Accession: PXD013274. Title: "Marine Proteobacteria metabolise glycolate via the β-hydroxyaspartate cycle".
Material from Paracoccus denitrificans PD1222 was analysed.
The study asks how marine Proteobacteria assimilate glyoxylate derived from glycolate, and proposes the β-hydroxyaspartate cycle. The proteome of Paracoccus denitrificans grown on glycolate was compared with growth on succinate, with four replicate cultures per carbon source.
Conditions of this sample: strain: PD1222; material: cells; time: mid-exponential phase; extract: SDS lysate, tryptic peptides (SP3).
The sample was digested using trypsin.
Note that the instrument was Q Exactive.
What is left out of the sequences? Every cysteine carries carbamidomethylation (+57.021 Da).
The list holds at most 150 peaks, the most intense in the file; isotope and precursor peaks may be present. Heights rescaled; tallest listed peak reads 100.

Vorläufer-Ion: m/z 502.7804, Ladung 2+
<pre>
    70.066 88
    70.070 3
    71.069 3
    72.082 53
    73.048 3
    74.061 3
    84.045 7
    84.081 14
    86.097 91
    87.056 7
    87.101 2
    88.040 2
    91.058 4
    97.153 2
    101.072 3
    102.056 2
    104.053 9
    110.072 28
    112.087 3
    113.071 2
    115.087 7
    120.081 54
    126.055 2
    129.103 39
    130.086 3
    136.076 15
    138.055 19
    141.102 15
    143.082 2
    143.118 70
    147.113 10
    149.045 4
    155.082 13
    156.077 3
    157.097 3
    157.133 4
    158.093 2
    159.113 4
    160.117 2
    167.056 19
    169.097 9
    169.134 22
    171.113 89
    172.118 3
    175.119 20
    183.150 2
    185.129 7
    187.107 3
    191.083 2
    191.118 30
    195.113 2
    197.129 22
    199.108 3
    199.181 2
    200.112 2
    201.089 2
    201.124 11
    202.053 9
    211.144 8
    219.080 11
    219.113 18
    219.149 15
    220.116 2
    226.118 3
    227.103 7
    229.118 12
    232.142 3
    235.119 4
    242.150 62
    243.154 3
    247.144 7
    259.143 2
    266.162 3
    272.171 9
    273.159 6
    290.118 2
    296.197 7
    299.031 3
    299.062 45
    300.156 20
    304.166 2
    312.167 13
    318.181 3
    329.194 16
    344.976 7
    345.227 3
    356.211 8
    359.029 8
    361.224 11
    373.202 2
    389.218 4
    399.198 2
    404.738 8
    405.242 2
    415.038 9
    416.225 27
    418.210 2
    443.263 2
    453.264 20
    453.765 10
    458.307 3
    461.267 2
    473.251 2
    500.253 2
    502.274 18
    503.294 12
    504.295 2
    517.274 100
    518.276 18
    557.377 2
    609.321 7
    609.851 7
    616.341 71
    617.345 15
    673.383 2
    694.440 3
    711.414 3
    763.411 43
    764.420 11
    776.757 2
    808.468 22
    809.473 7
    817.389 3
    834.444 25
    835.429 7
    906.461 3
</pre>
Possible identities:
#1 GLAFVTSPGR (99%)
Modifications: none; Chemical formula: C45H73N13O13; Monoisotopic mass: 1003.5451 Da; Precursor mass error: +1.2 ppm; Share of listed intensity explained: 61%; Cleavages seen: 8 of 9; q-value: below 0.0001; From protein: Uncharacterized protein (Pden_5134, A1BCF0); Position in protein: 162-171; Order taken from the database: G1-L2
Annotation: 517.274 = y5; 86.097 = L/I immonium; 171.113 = b2; 70.066 = P immonium; 616.341 = y6; 143.118 = a2; 242.150 = b3; 120.081 = F immonium; 72.082 = V immonium; 763.411 = y7; 191.118 = internal AF-28; 416.225 = y4; 834.444 = y8; 175.119 = y1; 219.113 = internal AF; 518.276 = y5 isotope; 329.194 = y3; 617.345 = y6 isotope; 219.149 = internal FV-28; 312.167 = y3-17; 155.082 = internal PG; 764.420 = y7 isotope; 361.224 = a4; 201.124 = internal VT; 247.144 = internal FV; 185.129 = internal LA; 389.218 = b4; 157.133 = internal LA-28; 112.087 = R-17 immonium; 243.154 = b3 isotope; 318.181 = internal AFV; 71.069 = P immonium isotope; 74.061 = T immonium; 232.142 = y2; 172.118 = b2 isotope; 87.101 = L/I immonium isotope; 158.093 = y1-17; 373.202 = y7-18(2+); 399.198 = y4-17; 259.143 = y5(2+); 220.116 = internal AF isotope